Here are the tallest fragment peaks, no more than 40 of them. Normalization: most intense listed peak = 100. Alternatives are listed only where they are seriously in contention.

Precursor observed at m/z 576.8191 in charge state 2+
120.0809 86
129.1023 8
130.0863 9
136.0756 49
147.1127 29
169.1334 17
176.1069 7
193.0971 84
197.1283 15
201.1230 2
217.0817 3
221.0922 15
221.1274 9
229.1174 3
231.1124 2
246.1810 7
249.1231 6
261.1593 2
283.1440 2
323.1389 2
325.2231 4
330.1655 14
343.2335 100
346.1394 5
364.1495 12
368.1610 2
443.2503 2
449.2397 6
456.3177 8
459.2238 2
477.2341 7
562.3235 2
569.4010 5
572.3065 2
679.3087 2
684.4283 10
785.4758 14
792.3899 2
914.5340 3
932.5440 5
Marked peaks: 147.11 = y1; 246.18 = y2; 343.23 = y3; 456.32 = y4; 569.40 = y5; 684.43 = y6; 785.48 = y7; 932.54 = y8; 221.09 = b2; 368.16 = b3; 129.10 = y1-H2O; 130.09 = y1-NH3; 325.22 = y3-H2O; 914.53 = y8-H2O; 679.31 = b6-H2O; 792.39 = b7-H2O; 193.10 = a2; 169.13 = internal PV-CO; 197.13 = internal PV; 201.12 = internal DL-CO; 217.08 = internal TD; 221.13 = internal FT-CO; 229.12 = internal DL; 231.11 = internal FT-H2O; 249.12 = internal FT; 330.17 = internal TDL; 346.14 = internal FTD-H2O; 364.15 = internal FTD; 443.25 = internal TDLI; 477.23 = internal FTDL; 120.08 = imm F; 136.08 = imm Y
First choice: GYFTDLIPVK
Confidence: 0.99
Molecular formula: C56H85N11O15; Matched intensity: 96%; Cleavages seen: 8 of 9; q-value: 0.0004; Observed mass: 1151.624 Da; Residues whose order the peaks leave open: G1-Y2

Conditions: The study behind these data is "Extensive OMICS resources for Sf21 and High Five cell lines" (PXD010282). Organisms in this study: Spodoptera frugiperda and Trichoplusia ni. Proteogenomic resource study building genome assemblies and gene predictions for the insect cell lines Sf21 (Spodoptera frugiperda) and High Five (Trichoplusia ni). Deep proteomes of each cell line were acquired to validate predicted genes; there is no experimental treatment. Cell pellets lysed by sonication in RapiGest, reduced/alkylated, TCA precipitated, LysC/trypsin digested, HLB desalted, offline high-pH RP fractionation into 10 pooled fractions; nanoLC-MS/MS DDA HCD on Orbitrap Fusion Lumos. Recorded for this sample: strain: Sf21; material: cells; extract: tryptic peptides, high pH reversed-phase prefractionated; method: MaxQuant Andromeda peak list, HCD FTMS. Enzymatic digestion was performed using trypsin. Fragment m/z values are singly charged equivalents where a charge could be assigned, and as recorded otherwise.